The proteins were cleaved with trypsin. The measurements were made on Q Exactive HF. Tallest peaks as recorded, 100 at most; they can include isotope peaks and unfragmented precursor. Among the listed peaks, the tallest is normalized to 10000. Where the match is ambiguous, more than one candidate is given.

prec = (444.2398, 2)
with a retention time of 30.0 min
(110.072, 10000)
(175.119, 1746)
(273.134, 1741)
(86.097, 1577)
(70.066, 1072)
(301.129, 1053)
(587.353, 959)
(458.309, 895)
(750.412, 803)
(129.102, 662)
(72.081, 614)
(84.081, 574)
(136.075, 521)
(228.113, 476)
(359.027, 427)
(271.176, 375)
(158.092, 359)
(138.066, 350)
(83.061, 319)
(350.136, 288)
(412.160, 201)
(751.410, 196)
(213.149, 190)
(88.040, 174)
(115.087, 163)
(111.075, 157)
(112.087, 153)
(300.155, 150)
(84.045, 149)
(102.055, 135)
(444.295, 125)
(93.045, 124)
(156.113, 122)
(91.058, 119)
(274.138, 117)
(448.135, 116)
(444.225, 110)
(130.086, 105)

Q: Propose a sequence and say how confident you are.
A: HYEGLLR
Chance of being right: 0.99

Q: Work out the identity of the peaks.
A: imm E-H2O (84.045), imm L/I (86.097), imm E (102.055), imm H (110.072), imm H iso1 (111.075), imm R-NH3 (112.087), imm Y (136.075), y1-NH3 (158.092), y1 (175.119), y2-NH3 (271.176), a2 (273.134), a2 iso1 (274.138), int EGL (300.155), b2 (301.129), int YEG (350.136), b3-H2O (412.160), y4 (458.309), y5 (587.353), y6 (750.412), y6 iso1 (751.410)